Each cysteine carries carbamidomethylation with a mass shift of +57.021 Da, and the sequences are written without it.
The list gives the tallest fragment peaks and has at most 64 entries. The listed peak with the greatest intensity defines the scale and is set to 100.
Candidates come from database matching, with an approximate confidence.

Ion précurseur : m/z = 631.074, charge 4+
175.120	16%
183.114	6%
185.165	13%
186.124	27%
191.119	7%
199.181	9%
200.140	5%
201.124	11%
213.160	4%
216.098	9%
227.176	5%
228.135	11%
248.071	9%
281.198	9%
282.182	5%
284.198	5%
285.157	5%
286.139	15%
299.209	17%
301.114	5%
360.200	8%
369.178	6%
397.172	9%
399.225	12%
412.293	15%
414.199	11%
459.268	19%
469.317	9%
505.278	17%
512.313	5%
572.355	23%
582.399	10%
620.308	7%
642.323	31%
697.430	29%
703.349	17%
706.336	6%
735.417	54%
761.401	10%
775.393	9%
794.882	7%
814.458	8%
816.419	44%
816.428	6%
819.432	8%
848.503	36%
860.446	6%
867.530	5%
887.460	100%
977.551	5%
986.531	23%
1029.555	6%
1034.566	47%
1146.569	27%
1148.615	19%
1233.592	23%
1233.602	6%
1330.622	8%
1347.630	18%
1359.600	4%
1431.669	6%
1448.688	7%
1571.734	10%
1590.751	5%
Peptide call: no confident match
Precursor neutral mass: 2520.267 Da

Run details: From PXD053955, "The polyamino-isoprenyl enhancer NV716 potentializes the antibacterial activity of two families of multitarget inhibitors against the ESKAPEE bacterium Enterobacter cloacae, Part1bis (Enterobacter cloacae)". The sample analysed here came from Enterobacter cloacae. The proteins underwent trypsin digestion. MS used: Q Exactive Plus. Peaks come from MaxQuant's processed lists, in which most multiply charged fragments are given as 1+.